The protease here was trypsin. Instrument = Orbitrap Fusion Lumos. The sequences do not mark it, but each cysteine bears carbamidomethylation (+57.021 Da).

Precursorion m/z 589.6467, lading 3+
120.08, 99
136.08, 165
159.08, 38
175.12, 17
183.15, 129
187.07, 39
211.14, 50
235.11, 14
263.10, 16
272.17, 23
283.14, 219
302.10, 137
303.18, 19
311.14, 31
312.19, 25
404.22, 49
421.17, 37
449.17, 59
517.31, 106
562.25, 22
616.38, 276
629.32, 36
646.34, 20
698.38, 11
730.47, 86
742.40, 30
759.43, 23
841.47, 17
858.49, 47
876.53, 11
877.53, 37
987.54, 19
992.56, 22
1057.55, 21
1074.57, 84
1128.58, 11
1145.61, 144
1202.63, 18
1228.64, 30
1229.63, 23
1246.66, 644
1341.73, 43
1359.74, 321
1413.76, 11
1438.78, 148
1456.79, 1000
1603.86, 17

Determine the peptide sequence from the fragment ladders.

The 3+ precursor at m/z 589.6467 corresponds to a neutral mass of 1765.918 Da.

y series read C-terminus first; origin at water plus a proton (19.018):
y1 175.12: +156.10 = R
y2 272.17: +97.05 = P
y 646.34: +374.17 = a gap, left open
y 759.43: +113.09 = L/I
y 858.49: +99.06 = V
y 987.54: +129.05 = E
y 1074.57: +87.03 = S
y 1145.61: +71.04 = A
y 1246.66: +101.05 = T
y 1359.74: +113.08 = L/I
y 1456.79: +97.05 = P
y 1603.86: +147.07 = F
Difference between MH+ and the last y ion: 163.07 = Y

From these steps alone: YFPLTASEVL<374.17>PR. Each L may be isoleucine.

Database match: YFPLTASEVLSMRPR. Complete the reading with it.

374.17: SMR, 374.174 by calculation
The peptide's calculated mass is 1765.919 Da.

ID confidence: secure
Fragment annotation: [(175.12, "y1"), (272.17, "y2"), (646.34, "y5"), (759.43, "y6"), (858.49, "y7"), (987.54, "y8"), (1074.57, "y9"), (1145.61, "y10"), (1246.66, "y11"), (1359.74, "y12"), (1456.79, "y13"), (1603.86, "y14"), (311.14, "b2"), (629.32, "y5-NH3"), (742.40, "y6-NH3"), (841.47, "y7-NH3"), (1057.55, "y9-NH3"), (1128.58, "y10-NH3"), (1228.64, "y11-H2O"), (1229.63, "y11-NH3"), (1341.73, "y12-H2O"), (1438.78, "y13-H2O"), (283.14, "a2"), (159.08, "internal-AS"), (183.15, "internal-PL-CO"), (211.14, "internal-PL"), (312.19, "internal-PLT"), (120.08, "F immonium"), (136.08, "Y immonium")]